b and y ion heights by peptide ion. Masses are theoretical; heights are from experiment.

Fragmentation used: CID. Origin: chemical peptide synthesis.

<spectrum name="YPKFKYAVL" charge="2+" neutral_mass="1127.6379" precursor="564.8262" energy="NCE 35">
<mz_values>231.170 261.123 389.218 434.768 449.745 465.271 483.295 499.279 536.287 593.366 664.382 740.434 827.445 868.529 898.482 965.582 997.551</mz_values>
<intensity_values>6.00 6.00 7.00 66.99 8.00 4.00 35.01 100.00 18.01 5.00 4.00 20.00 4.00 16.00 12.00 3.00 6.00</intensity_values>
<ann>"y2" "b2" "b3" "y7++" "b7++" "y4" "y8++" "b8++" "b4" "y5" "b5" "y6" "b6" "y7" "b7" "y8" "b8"</ann>
</spectrum>

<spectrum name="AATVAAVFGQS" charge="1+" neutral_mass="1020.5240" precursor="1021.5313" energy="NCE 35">
<mz_values>438.198 485.272 537.267 584.340 608.304 679.341 731.409 778.409 788.430 879.457 916.489 950.494</mz_values>
<intensity_values>4.00 13.00 7.00 41.99 7.00 13.00 32.01 14.00 23.00 4.00 100.00 4.00</intensity_values>
<ann>"y4" "b6" "y5" "b7" "y6" "y7" "b8" "y8" "b9" "y9" "b10" "y10"</ann>
</spectrum>

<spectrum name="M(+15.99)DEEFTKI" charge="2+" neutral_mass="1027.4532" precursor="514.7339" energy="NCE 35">
<mz_values>254.660 260.197 263.070 361.245 383.703 392.112 449.187 508.313 521.155 637.356 668.223 766.398 769.271 881.425 897.366</mz_values>
<intensity_values>2.00 66.02 38.99 58.98 9.00 41.99 43.99 43.99 20.00 52.98 37.99 54.98 100.00 17.00 58.98</intensity_values>
<ann>"y4++" "y2" "b2" "y3" "y6++" "b3" "b7++" "y4" "b4" "y5" "b5" "y6" "b6" "y7" "b7"</ann>
</spectrum>

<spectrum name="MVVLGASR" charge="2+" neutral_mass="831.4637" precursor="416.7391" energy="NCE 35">
<mz_values>175.119 231.116 262.151 301.685 330.185 333.188 390.210 443.269 500.290 503.294 571.327 602.362 658.359 701.430</mz_values>
<intensity_values>7.00 54.00 3.00 8.00 33.01 5.00 60.01 25.00 4.00 36.01 2.00 100.00 2.00 8.00</intensity_values>
<ann>"y1" "b2" "y2" "y6++" "b3" "y3" "y4" "b4" "b5" "y5" "b6" "y6" "b7" "y7"</ann>
</spectrum>

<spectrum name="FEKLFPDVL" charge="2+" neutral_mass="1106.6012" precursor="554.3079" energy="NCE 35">
<mz_values>231.170 277.118 405.213 439.226 443.250 480.774 488.761 518.297 590.318 665.366 831.497 877.445 976.514</mz_values>
<intensity_values>4.88 7.32 12.19 2.44 58.54 19.51 100.00 9.75 12.19 56.10 9.75 12.19 17.08</intensity_values>
<ann>"y2" "b2" "b3" "b7++" "y4" "y8++" "b8++" "b4" "y5" "b5" "y7" "b7" "b8"</ann>
</spectrum>

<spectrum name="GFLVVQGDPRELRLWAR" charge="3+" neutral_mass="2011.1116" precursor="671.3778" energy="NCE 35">
<mz_values>318.181 407.756 417.250 516.318 545.319 598.854 644.377 684.878 748.908 790.949 798.442 816.425 847.976 904.518 919.507 1198.621</mz_values>
<intensity_values>4.00 10.00 4.00 3.00 2.00 100.00 1.00 1.00 5.00 1.00 12.00 6.00 6.00 2.00 2.00 3.00</intensity_values>
<ann>"b3" "y6++" "b4" "b5" "y4" "y9++" "b6" "y11++" "y12++" "b14++" "y13++" "b8" "y14++" "y15++" "b16++" "b11"</ann>
</spectrum>

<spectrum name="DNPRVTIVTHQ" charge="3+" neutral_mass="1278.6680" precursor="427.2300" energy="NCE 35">
<mz_values>147.076 230.077 242.629 284.135 291.653 299.171 327.130 342.177 349.695 385.183 399.229 448.253 477.280 483.231 484.251 498.777 525.806 567.307 582.299 597.336 683.347 698.383 796.431 797.452</mz_values>
<intensity_values>10.00 18.01 9.00 3.00 2.00 9.00 2.00 8.00 4.00 22.00 17.00 6.00 3.00 2.00 33.01 1.00 100.00 60.01 4.00 10.00 3.00 2.00 3.00 2.00</intensity_values>
<ann>"y1" "b2" "y4++" "y2" "b5++" "y5++" "b3" "b6++" "y6++" "y3" "y7++" "b8++" "y8++" "b4" "y4" "b9++" "y9++" "b10++" "b5" "y5" "b6" "y6" "b7" "y7"</ann>
</spectrum>

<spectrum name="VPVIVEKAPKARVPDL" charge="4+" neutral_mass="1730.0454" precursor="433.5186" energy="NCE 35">
<mz_values>197.128 409.281 483.790 512.315 533.991 544.666 547.838 661.893 718.435</mz_values>
<intensity_values>1.00 28.00 1.00 12.00 7.00 100.00 2.00 2.00 3.00</intensity_values>
<ann>"b2" "b4" "y9++" "y14+++" "b15+++" "y15+++" "y10++" "y12++" "y13++"</ann>
</spectrum>

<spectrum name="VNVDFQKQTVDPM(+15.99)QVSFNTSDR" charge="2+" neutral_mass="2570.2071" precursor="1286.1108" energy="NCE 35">
<mz_values>478.226 575.282 592.269 686.349 703.341 739.337 826.369 831.436 925.437 959.495 1053.496 1060.542 1072.507 1130.021 1141.542 1159.611 1179.555 1236.577 1274.638 1297.584 1412.611 1511.679 1612.727 1740.786 1745.853 1868.881</mz_values>
<intensity_values>1.43 2.86 4.28 2.86 8.57 4.28 21.42 5.71 5.71 12.85 4.28 7.14 14.28 2.86 8.57 18.57 2.86 2.86 100.00 74.27 18.57 4.28 8.57 5.71 4.28 2.86</intensity_values>
<ann>"y4" "b5" "y5" "b12++" "b6" "y6" "y7" "b7" "y8" "b8" "y9" "b9" "y18++" "y19++" "b20++" "b10" "y20++" "y21++" "b11" "y11" "y12" "y13" "y14" "y15" "b15" "y16"</ann>
</spectrum>

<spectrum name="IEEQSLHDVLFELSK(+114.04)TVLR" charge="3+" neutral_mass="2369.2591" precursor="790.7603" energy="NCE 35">
<mz_values>243.134 244.663 288.203 365.732 372.177 387.271 409.248 419.209 465.790 476.722 488.319 500.235 526.256 530.311 582.798 587.267 603.846 656.333 660.388 700.351 709.922 720.854 730.457 767.435 777.396 817.489 820.912 835.965 837.410 892.507 930.573 936.023 941.981 952.437 992.505 1000.052 1042.039 1051.505 1059.616 1064.573 1098.581 1129.095 1164.589 1206.684 1311.658 1319.768 1440.701 1553.785 1640.817</mz_values>
<intensity_values>11.00 1.00 18.99 4.00 5.00 18.99 11.00 2.00 20.00 3.00 52.98 4.00 11.00 12.00 10.00 5.00 26.00 54.00 10.00 33.01 35.01 39.99 62.01 20.00 16.00 100.00 9.00 15.00 9.00 10.00 56.01 18.99 16.00 9.00 11.00 14.00 30.00 38.99 27.00 36.01 20.00 10.00 43.99 14.00 21.00 8.00 21.00 14.00 4.00</intensity_values>
<ann>"b2" "y4++" "y2" "y5++" "b3" "y3" "y6++" "b7++" "y7++" "b8++" "y4" "b4" "b9++" "y8++" "b10++" "b5" "y9++" "b11++" "y10++" "b6" "y11++" "b12++" "y5" "y12++" "b13++" "y6" "b14++" "y13++" "b7" "y14++" "y7" "y15++" "b15++" "b8" "b16++" "y16++" "b17++" "b9" "y8" "y17++" "b18++" "y18++" "b10" "y9" "b11" "y10" "b12" "b13" "b14"</ann>
</spectrum>

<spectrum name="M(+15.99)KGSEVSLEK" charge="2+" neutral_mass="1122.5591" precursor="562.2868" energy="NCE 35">
<mz_values>276.138 333.159 389.239 420.191 424.713 476.271 488.769 489.234 549.234 575.340 648.302 704.383 735.334 791.415 848.418 976.531 977.461</mz_values>
<intensity_values>18.99 3.00 4.00 2.00 2.00 14.00 4.00 3.00 7.00 11.00 5.00 7.00 4.00 16.00 100.00 5.00 15.00</intensity_values>
<ann>"b2" "b3" "y3" "b4" "b8++" "y4" "y9++" "b9++" "b5" "y5" "b6" "y6" "b7" "y7" "b8" "y9" "b9"</ann>
</spectrum>